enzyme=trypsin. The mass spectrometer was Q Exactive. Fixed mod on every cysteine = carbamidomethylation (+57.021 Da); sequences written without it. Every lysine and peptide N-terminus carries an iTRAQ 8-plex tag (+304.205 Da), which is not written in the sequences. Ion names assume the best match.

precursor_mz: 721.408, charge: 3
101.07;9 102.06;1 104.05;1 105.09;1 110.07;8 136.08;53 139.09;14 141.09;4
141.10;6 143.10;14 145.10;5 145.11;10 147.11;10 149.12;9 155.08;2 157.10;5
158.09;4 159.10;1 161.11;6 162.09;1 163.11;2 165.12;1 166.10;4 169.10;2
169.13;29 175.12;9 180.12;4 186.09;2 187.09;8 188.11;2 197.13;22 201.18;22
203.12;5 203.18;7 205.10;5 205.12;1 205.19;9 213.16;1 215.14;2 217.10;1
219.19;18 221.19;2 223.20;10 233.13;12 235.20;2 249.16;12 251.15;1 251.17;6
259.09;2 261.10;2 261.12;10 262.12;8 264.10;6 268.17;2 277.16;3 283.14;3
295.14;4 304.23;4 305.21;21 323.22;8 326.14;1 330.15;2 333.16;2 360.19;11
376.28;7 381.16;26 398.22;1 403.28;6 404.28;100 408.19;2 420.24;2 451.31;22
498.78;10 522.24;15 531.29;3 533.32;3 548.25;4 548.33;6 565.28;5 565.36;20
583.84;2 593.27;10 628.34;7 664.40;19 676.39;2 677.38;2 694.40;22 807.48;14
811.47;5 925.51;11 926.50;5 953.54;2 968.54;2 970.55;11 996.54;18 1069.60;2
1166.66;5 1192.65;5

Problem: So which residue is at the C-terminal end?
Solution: It is lysine (K).

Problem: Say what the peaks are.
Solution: 451.31 = y1 +K, 565.36 = y2 +N, 694.40 = y3 +E, 807.48 = y4 +L, 970.55 = y5 +Y, 1069.60 = y6 +V, 1166.66 = y7 +P, 583.84 = y7^2+, 676.39 = y9^2+ +NA, 404.28 = b1 +V, 664.40 = b3 +PY, 811.47 = b4 +F, 925.51 = b5 +N, 996.54 = b6 +A, 1192.65 = b8 +PV, 548.33 = y2-17, 677.38 = y3-17, 376.28 = a1, 968.54 = a6, 268.17 = int. APV, 333.16 = int. FNA, 360.19 = int. PVY, 522.24 = int. PYFN, 593.27 = int. PYFNA, 102.06 = immonium E, 136.08 = immonium Y, 305.21 = whole tag

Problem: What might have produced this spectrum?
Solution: VPYFNAPVYLENK
P(correct): 99%

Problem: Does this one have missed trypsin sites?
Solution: No missed sites.